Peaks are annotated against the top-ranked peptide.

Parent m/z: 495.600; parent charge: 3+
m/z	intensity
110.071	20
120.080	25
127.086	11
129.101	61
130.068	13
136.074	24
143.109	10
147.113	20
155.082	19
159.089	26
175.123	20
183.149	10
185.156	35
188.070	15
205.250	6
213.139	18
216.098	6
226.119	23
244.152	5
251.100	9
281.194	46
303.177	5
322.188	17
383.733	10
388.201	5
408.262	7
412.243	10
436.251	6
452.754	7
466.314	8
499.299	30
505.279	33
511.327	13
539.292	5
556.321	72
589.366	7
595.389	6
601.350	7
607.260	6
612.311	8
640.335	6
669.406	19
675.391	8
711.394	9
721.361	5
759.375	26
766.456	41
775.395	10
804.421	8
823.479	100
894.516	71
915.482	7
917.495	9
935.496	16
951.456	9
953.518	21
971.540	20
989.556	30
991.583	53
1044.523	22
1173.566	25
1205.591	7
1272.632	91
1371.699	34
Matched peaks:
322.188	y(2) +FR
226.119	y(3)(2+) +E
759.375	y(6) +PPN
915.482	y(7) +R
1044.523	y(8) +E
1173.566	y(9) +E
1272.632	y(10) +V
1371.699	y(11) +V
120.080	F immonium
Best hit: IVVEERPPNEFR
Certainty: high
Other contenders: none close
Formula: C66H105N19O20
Theoretical neutral mass: 1483.7783 Da
Explained intensity: 20%
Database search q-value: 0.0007
Measured neutral mass: 1483.778 Da

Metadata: The protease used was trypsin.